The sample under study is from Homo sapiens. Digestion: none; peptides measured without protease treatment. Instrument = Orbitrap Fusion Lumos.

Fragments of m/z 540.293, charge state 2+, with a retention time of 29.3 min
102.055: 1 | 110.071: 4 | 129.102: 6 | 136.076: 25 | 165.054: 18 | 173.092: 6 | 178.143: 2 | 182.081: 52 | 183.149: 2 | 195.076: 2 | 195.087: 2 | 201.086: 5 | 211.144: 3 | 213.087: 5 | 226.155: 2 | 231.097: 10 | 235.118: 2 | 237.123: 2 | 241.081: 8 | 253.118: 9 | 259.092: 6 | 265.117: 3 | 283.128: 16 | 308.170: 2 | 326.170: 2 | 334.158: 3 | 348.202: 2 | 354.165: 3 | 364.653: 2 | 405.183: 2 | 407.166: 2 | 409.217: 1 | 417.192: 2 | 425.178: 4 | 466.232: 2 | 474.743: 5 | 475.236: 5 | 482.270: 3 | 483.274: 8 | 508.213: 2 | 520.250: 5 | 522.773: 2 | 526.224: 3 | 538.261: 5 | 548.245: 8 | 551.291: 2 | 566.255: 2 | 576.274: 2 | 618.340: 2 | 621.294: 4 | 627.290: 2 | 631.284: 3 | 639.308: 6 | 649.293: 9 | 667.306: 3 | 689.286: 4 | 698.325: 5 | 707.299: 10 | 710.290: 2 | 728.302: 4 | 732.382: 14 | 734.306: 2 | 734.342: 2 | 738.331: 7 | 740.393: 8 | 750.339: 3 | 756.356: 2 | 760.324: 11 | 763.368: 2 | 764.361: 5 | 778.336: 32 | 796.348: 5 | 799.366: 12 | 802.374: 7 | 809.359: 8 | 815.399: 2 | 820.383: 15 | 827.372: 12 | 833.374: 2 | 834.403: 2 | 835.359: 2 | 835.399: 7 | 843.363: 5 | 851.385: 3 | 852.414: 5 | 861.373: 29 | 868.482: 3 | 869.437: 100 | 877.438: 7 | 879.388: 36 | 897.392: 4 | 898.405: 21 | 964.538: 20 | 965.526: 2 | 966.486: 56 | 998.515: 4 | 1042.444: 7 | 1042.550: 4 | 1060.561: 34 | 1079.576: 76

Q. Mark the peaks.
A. [(732.382, "y6"), (869.437, "y7"), (966.486, "y8"), (211.144, "b2"), (348.202, "b3"), (618.340, "b5"), (877.438, "b7"), (474.743, "b8^2"), (852.414, "y7-NH3"), (475.236, "y8-NH3^2"), (466.232, "b8-NH3^2"), (183.149, "a2"), (1079.576, "precursor"), (764.361, "internal PHNRMQ"), (110.071, "imm H")]

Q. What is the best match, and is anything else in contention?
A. LPHNRMQAL
How sure: near certain
Looks chimeric with: EELGHTETY, charge 2, m/z 539.74; its peaks: y1 182.081, b2 259.092, y2 283.128, b5 566.255, b6 667.306, y6 707.299, b7 796.348, y7 820.383, b8 897.392